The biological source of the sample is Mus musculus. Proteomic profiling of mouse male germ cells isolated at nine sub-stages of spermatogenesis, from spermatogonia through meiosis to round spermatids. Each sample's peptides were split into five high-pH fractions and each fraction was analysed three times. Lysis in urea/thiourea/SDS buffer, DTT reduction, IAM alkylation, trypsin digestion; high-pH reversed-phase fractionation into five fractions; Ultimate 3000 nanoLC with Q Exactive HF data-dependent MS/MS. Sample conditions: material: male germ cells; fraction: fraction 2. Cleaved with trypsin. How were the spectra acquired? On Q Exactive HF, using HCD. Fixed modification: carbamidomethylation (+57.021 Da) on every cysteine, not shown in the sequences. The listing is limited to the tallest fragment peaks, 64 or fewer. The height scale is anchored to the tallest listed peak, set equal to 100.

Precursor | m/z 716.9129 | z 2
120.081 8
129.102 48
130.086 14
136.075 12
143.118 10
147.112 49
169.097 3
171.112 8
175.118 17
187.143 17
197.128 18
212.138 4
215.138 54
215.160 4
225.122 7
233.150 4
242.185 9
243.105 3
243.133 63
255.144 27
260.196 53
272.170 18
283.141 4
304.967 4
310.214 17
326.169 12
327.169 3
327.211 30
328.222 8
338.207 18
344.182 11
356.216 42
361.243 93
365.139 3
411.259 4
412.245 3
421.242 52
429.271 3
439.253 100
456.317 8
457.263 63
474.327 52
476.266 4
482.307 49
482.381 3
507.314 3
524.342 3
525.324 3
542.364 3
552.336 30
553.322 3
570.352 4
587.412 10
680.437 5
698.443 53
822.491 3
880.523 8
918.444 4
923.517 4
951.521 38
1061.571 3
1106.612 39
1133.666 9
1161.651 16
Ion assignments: 143.12 a2 | 171.11 b2 | 175.12 y1 | 255.14 y2-NH3 | 272.17 y2 | 326.17 internal VEP | 327.21 b3 | 439.25 internal VEPI | 476.27 b9 2+ | 482.31 y4 | 822.49 b8 | 880.52 y8 | 951.52 b9 | 1106.61 y10 | 1133.67 a11 | 1161.65 b11
Putative IDs: {"AVRPEAVVEPIPR": "very high"}
Mods: none; Chemical formula: C64H109N19O18; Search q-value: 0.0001; Source protein: PAS domain containing repressor 1 (Pasd1, J9JI72); Residues: 480-492; Taxon: Mus musculus; Observed mass: 1431.811 Da; Stretches of unproven order: A1-V2, P4-E5, A6-V8, P10-I11